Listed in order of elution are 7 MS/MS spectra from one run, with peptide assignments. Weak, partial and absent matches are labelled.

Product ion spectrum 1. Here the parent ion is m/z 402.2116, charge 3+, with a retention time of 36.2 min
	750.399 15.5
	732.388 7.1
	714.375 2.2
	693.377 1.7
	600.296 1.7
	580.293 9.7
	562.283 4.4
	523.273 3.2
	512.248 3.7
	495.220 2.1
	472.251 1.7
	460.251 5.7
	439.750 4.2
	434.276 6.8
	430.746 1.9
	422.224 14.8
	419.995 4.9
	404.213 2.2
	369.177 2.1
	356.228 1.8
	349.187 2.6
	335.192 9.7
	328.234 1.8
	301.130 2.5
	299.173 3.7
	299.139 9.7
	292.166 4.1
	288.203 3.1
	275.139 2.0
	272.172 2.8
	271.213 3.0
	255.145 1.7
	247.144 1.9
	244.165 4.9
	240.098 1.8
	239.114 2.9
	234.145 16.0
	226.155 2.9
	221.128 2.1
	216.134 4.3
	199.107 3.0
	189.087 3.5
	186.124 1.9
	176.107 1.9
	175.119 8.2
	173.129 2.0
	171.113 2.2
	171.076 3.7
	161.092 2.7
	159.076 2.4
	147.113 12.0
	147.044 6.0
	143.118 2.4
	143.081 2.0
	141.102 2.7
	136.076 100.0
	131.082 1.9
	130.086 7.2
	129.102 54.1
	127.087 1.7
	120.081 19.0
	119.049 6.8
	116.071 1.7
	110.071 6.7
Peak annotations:
147.113,y1
234.145,y2
335.192,y3
422.224,y4
523.273,y5
580.293,y6
693.377,y7
750.399,y8
439.750,y9 2+
512.248,b4
129.102,y1-H2O
130.086,y1-NH3
216.134,y2-H2O
404.213,y4-H2O
562.283,y6-H2O
732.388,y8-H2O
430.746,y9-H2O 2+
495.220,b4-NH3
299.139,a2
131.082,int(GT-CO)
143.118,int(GL-CO)
159.076,int(GT)
161.092,int(TS-CO)
171.076,int(TS-H2O)
171.113,int(GL)
186.124,int(KG)
189.087,int(TS)
292.166,int(YK)
349.187,int(YKG)
356.228,int(KGLG)
136.076,imm(Y)
Peptide candidates:
1. YYKGLGTSTSK [very strong]
From protein: DNA topoisomerase 2-alpha (Top2a, Q01320) | Species: Mus musculus

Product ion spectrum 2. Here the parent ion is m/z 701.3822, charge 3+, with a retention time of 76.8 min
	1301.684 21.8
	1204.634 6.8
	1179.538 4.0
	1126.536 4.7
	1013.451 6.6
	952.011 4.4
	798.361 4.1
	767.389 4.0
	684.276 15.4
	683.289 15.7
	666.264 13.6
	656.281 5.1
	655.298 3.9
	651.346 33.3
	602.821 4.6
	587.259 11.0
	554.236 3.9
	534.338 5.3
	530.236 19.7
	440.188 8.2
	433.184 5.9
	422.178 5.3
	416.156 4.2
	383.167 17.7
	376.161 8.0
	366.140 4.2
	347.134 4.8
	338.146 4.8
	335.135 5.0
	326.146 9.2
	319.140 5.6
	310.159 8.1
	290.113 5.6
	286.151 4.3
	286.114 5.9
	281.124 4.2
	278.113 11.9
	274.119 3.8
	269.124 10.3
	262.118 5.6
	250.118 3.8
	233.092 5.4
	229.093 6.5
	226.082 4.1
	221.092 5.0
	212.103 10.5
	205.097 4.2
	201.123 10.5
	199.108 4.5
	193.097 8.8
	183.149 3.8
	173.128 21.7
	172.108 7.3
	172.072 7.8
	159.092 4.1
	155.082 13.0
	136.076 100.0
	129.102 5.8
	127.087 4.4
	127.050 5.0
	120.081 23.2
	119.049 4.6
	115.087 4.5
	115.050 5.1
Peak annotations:
534.338,y4
1204.634,y10
602.821,y10 2+
1301.684,y11
651.346,y11 2+
201.123,b2
173.128,a2
120.081,imm(F)
136.076,imm(Y)
Peptide candidates:
1. TVLYNPLPPKNESDVFLR [weak]

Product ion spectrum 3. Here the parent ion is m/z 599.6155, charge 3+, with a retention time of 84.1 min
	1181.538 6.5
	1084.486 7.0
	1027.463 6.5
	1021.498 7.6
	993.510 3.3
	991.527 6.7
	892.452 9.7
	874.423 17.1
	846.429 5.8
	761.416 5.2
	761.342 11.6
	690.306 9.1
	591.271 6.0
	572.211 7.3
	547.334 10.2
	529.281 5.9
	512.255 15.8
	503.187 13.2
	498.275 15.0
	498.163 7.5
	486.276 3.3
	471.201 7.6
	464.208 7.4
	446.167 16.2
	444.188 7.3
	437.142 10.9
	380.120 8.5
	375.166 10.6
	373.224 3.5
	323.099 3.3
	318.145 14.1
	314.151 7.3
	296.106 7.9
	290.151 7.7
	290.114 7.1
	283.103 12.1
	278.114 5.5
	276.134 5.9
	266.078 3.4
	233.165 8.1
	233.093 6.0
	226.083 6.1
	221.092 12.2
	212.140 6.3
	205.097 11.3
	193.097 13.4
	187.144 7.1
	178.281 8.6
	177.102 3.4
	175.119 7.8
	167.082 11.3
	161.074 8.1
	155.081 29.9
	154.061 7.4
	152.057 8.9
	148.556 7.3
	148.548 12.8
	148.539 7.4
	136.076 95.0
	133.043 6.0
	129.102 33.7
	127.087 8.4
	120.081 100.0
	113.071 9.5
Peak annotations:
175.119,y1
547.334,y4
205.097,b2
761.416,y6-CH4SO
892.452,y7-CH4SO
991.527,y8-CH4SO
177.102,a2
373.224,int(PFK)
120.081,imm(F)
133.043,imm(C(cam))
136.076,imm(Y)
Peptide candidates:
1. FGTIC[+57.0215]YVMM[+15.9949]MPFKR [very weak]
2. FGTIC[+57.0215]YVM[+15.9949]MMPFKR [very weak]
3. FGTIC[+57.0215]YVMMM[+15.9949]PFKR [very weak]
The peaks do not settle the modification site.

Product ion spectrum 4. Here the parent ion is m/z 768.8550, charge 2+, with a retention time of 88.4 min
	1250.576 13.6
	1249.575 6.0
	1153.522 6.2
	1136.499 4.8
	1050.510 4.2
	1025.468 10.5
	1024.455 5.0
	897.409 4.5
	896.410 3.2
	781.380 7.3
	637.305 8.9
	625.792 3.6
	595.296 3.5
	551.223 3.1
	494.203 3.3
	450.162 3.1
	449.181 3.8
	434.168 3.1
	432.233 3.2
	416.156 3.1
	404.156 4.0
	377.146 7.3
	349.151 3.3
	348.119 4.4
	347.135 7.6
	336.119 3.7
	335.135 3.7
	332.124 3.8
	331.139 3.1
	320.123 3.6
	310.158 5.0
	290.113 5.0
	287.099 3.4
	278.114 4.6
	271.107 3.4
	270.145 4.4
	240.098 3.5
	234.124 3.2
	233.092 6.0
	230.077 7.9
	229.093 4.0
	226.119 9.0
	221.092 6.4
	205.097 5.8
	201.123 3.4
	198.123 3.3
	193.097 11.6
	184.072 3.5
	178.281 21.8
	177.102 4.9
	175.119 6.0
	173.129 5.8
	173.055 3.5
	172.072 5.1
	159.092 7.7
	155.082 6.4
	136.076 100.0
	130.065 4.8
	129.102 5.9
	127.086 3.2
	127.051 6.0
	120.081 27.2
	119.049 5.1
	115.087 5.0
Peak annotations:
175.119,y1
432.233,y3
595.296,y4
781.380,y5
896.410,y6
1024.455,y7
1249.575,y9
136.076,imm(Y)
159.092,imm(W)
Peptide candidates:
1. WTPQQDWYWAR [very strong]
From protein: Histone-lysine N-methyltransferase KMT5C (Kmt5c, Q6Q783) | Species: Mus musculus

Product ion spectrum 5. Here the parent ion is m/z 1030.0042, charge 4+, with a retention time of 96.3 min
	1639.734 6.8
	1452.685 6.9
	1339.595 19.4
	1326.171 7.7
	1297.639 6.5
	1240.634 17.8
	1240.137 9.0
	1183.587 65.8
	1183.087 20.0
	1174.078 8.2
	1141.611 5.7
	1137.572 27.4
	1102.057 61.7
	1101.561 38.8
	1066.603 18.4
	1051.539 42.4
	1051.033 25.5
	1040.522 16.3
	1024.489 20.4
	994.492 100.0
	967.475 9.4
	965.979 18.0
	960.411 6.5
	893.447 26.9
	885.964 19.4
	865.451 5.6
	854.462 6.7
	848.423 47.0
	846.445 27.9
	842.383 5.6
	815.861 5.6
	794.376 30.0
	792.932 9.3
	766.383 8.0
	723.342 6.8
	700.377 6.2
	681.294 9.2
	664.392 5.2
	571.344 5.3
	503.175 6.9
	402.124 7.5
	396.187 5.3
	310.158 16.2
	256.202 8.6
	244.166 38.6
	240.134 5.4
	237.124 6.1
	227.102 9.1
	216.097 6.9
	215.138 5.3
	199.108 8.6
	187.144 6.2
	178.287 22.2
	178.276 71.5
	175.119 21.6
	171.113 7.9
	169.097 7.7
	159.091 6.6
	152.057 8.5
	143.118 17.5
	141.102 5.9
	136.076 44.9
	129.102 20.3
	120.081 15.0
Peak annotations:
175.119,y1
846.445,y7
792.932,y14 2+
885.964,y16 2+
965.979,y17 2+
994.492,y18 2+
1051.033,y19 2+
1101.561,y20 2+
1183.087,y21 2+
171.113,b2
681.294,b7
794.376,b8
893.447,b9
1024.489,b10
1137.572,b11
1639.734,b16
1141.611,y10-NH3
1174.078,y21-H2O 2+
240.134,b3-H2O
143.118,a2
766.383,a8
865.451,a9
187.144,int(LT-CO)
199.108,int(PE-CO)
215.138,int(LT)
216.097,int(TN)
227.102,int(PE)
402.124,int(NDGD)
120.081,imm(F)
136.076,imm(Y)
1051.539,y19 2+ iso1
1102.057,y20 2+ iso1
Peptide candidates:
1. VASGNDHLVMLTNDGDLYTLGC[+57.0215]GEQGQLGRVPELFANR [strong]
From protein: Regulator of chromosome condensation (Rcc1, Q8VE37) | Species: Mus musculus

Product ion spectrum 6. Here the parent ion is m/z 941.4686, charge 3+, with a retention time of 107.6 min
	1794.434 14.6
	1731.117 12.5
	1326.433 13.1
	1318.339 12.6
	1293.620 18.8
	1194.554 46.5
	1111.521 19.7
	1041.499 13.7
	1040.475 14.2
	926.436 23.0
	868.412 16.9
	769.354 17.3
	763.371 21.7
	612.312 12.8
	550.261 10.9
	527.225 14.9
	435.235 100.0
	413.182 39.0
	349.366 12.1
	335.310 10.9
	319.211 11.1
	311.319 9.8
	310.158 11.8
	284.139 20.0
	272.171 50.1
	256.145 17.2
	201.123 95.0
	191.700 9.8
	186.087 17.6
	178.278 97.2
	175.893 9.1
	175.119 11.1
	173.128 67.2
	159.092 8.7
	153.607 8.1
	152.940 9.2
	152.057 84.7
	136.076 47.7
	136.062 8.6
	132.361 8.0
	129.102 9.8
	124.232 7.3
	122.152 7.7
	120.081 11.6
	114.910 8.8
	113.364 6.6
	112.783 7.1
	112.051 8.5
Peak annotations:
175.119,y1
272.171,y2
435.235,y3
550.261,y4
763.371,y6
926.436,y7
1040.475,y8
1111.521,y9
201.123,b2
1194.554,y10-CH4SO
1293.620,y11-CH4SO
173.128,a2
186.087,int(GQ)
256.145,int(PW-CO)
284.139,int(PW)
413.182,int(PWE)
527.225,int(PWEN)
769.354,int(PWENLE)
136.076,imm(Y)
159.092,imm(W)
Peptide candidates:
1. TVIPWENLEVGQVVM[+15.9949]ANYNVDYPR [strong]
From protein: E3 ubiquitin-protein ligase UHRF1 (Uhrf1, Q8VDF2) | Species: Mus musculus

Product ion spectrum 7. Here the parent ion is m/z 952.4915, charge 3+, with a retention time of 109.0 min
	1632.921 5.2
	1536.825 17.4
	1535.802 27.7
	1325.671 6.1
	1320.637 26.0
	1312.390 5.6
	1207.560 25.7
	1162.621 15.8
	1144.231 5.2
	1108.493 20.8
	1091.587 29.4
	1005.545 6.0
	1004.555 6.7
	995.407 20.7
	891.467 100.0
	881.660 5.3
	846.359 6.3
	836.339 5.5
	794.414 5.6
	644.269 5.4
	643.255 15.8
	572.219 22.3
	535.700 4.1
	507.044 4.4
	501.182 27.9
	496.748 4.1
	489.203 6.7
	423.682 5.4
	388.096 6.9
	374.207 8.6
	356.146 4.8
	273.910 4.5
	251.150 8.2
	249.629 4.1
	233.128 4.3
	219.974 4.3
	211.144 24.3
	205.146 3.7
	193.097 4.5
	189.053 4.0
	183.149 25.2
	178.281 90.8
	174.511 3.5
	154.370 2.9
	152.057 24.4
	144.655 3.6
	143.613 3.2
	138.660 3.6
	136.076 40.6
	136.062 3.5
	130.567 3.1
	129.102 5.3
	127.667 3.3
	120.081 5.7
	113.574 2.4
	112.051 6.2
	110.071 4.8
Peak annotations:
794.414,y6
891.467,y7
1004.555,y8
1091.587,y9
1162.621,y10
1325.671,y11
251.150,b2
995.407,b9
1108.493,b10
1207.560,b11
1320.637,b12
846.359,b8-H2O
423.682,b8-H2O 2+
489.203,b9-H2O 2+
183.149,int(LP-CO)
211.144,int(LP)
374.207,int(PLY)
110.071,imm(H)
136.076,imm(Y)
Peptide candidates:
1. HLPDGC[+57.0215]PSMLVLPLYASLPYSQQLR [strong]
From protein: ATP-dependent RNA helicase DHX33 (Dhx33, Q80VY9) | Species: Mus musculus

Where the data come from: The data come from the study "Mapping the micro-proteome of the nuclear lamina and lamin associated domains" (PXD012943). Organism: Mus musculus. The peptides come from proteins digested with trypsin. Spectra from LTQ Orbitrap, fragmentation method HCD.